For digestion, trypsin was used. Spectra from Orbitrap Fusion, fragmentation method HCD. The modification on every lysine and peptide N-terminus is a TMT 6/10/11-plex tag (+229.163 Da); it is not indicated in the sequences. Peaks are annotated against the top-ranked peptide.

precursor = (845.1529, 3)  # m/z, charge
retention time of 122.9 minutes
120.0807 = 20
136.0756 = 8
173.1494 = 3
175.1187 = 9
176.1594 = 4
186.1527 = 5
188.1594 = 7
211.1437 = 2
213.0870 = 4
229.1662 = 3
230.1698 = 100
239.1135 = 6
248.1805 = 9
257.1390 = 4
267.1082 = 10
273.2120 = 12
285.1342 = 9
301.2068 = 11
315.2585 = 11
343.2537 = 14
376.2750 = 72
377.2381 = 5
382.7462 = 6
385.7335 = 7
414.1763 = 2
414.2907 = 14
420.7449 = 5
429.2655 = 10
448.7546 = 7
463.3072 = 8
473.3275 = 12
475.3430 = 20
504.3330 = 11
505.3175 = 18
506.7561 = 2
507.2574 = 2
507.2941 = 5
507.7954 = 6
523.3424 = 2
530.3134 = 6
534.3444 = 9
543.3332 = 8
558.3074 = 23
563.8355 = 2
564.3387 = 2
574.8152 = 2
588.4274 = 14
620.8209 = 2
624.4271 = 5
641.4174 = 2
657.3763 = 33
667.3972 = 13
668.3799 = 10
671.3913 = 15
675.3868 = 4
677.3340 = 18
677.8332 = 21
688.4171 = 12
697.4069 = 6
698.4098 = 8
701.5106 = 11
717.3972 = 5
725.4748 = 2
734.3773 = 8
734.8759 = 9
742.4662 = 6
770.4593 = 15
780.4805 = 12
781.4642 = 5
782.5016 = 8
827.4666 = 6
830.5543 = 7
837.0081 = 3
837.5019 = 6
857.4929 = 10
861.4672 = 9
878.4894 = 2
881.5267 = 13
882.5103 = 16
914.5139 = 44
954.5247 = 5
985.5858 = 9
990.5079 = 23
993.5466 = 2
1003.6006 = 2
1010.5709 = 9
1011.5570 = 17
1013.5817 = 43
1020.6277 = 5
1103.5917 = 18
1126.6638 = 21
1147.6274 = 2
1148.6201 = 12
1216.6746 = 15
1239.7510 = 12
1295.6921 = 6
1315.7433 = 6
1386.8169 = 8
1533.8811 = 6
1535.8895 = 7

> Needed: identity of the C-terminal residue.
Lysine [K].

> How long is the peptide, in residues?
18 residues in total.

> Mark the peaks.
[(376.2750, "y1"), (504.3330, "y2"), (667.3972, "y3"), (780.4805, "y4"), (881.5267, "y5"), (1010.5709, "y6"), (1147.6274, "y7"), (343.2537, "b1"), (414.2907, "b2"), (543.3332, "b3"), (657.3763, "b4"), (770.4593, "b5"), (857.4929, "b6"), (914.5139, "b7"), (1013.5817, "b8"), (1126.6638, "b9"), (1239.7510, "b10"), (1386.8169, "b11"), (993.5466, "y6-NH3"), (315.2585, "a1"), (742.4662, "a5"), (985.5858, "a8"), (414.1763, "internal FHE"), (120.0807, "imm. F"), (136.0756, "imm. Y"), (230.1698, "intact tag")]

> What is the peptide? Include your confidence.
LAENISGVILFHETLYQK (confidence 99%)

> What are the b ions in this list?
b1, b2, b3, b4, b5, b6, b7, b8, b9, b10 and b11.

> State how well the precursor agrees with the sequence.
The theoretical m/z is 845.1525, which gives an error of +0.4 ppm.